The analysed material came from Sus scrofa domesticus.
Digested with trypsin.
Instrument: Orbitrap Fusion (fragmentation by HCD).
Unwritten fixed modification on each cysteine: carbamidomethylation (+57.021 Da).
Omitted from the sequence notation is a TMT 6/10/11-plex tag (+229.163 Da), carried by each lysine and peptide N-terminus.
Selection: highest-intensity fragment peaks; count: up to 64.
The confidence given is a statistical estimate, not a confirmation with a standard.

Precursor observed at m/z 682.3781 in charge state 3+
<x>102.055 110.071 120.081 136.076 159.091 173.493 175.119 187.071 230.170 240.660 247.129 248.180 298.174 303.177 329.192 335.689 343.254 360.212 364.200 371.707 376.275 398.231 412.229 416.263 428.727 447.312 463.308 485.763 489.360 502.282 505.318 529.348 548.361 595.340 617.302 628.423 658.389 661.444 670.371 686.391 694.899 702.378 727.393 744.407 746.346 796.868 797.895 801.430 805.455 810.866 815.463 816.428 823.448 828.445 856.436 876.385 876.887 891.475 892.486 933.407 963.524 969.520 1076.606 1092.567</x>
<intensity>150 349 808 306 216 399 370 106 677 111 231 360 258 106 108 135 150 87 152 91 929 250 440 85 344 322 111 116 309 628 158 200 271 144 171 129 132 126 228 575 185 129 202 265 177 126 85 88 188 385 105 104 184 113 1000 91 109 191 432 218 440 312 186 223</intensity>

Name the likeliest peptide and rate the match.
GSQPAGELLASFELIQR
Confidence: 99%
Lower-ranked matches: none in contention

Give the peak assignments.
102.06 = E immonium, 120.08 = F immonium, 175.12 = y1, 230.17 = intact tag, 303.18 = y2, 416.26 = y3, 502.28 = b3, 529.35 = y4, 658.39 = y5, 670.37 = b5, 727.39 = b6, 805.46 = y6, 828.45 = a7, 856.44 = b7, 892.49 = y7, 963.52 = y8, 969.52 = b8, 1076.61 = y9
Likely also present: LHDFNVGGYIEAVLDR [z=3] - 595.34 = b3, 702.38 = y6, 815.46 = y7, 1092.57 = y10